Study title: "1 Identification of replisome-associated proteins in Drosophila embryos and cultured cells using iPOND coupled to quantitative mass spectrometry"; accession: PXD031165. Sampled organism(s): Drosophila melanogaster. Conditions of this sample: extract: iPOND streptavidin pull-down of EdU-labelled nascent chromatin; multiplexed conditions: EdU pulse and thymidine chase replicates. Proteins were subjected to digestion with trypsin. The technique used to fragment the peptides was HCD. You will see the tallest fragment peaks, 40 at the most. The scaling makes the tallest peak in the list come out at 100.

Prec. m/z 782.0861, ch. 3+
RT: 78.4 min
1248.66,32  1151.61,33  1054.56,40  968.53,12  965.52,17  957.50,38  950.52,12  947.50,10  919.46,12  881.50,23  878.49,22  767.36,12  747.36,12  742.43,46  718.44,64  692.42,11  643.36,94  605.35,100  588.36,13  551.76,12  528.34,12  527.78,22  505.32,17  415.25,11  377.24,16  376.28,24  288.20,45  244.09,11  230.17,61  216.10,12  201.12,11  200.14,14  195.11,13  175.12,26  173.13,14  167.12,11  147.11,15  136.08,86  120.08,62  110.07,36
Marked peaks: 175.12 = y1 +R, 288.20 = y2 +L, 747.36 = y6, 957.50 = y8 +PI, 1054.56 = y9 +P, 527.78 = y9(2+), 1151.61 = y10 +P, 1248.66 = y11 +P, 377.24 = b1 +[TMT6plex]-F, 605.35 = b3 +ID, 718.44 = b4 +I, 881.50 = b5 +Y, 968.53 = b6 +S, 919.46 = y16-NH3(2+), 950.52 = b6-H2O, 167.12 = int PP-CO, 173.13 = int IS-CO, 195.11 = int PP, 201.12 = int IS, 216.10 = int SQ, 120.08 = F immonium, 136.08 = Y immonium, 230.17 = cleaved tag
Candidate: [TMT6plex]-FIDIYSQPPPPISQEDLR
Match probability: 99%
Mass error: +2.2 ppm
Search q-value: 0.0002
Order not shown by the fragments: I2-D3, P11-I12, S13-D16